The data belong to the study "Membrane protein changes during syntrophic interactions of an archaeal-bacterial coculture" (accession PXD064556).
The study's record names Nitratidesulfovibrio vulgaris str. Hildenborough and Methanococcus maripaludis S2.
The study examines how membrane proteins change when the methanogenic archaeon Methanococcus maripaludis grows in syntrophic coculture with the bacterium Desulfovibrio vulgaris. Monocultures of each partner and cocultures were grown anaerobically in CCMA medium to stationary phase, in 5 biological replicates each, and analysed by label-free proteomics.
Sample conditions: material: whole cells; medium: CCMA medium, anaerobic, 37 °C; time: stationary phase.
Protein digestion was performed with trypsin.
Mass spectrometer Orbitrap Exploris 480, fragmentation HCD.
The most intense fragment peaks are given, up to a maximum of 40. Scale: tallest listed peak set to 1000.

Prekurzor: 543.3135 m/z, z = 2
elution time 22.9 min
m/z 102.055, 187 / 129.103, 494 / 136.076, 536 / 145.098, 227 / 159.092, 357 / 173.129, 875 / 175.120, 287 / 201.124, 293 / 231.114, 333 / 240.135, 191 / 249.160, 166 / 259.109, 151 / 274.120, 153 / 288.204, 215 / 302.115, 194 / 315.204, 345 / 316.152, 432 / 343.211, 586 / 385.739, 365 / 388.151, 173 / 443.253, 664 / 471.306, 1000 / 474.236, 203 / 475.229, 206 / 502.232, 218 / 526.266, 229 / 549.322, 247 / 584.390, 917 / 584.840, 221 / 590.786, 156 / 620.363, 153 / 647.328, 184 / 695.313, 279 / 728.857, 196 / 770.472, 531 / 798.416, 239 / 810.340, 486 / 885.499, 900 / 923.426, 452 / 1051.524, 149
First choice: SLDWIKPAR
Certainty: 0.99
Runners-up: -
Modifications: none
Monoisotopic mass: 1084.6029 Da
Protein's organism: Nitratidesulfovibrio vulgaris
Neutral mass: 1084.612 Da
Stretches of unproven order: S1-L2, P7-A8
Assigned peaks:
m/z 102.055, 187 (none) / 129.103, 494 (none) / 136.076, 536 (none) / 145.098, 227 (none) / 159.092, 357 (W immonium) / 173.129, 875 (a2) / 175.120, 287 (y1) / 201.124, 293 (b2) / 231.114, 333 (none) / 240.135, 191 (none) / 249.160, 166 (none) / 259.109, 151 (none) / 274.120, 153 (internal DW-CO) / 288.204, 215 (none) / 302.115, 194 (internal DW) / 315.204, 345 (none) / 316.152, 432 (b3) / 343.211, 586 (y3) / 385.739, 365 (y6++) / 388.151, 173 (none) / 443.253, 664 (y7++) / 471.306, 1000 (y4) / 474.236, 203 (a4) / 475.229, 206 (none) / 502.232, 218 (b4) / 526.266, 229 (none) / 549.322, 247 (none) / 584.390, 917 (y5) / 584.840, 221 (none) / 590.786, 156 (none) / 620.363, 153 (none) / 647.328, 184 (none) / 695.313, 279 (none) / 728.857, 196 (none) / 770.472, 531 (y6) / 798.416, 239 (none) / 810.340, 486 (none) / 885.499, 900 (y7) / 923.426, 452 (none) / 1051.524, 149 (none)
Looks chimeric with: ATYLEKIDGYNGER (3+, m/z 543.60): y4 475.23, y6 695.31, y7 810.34, y8 923.43, y9 1051.52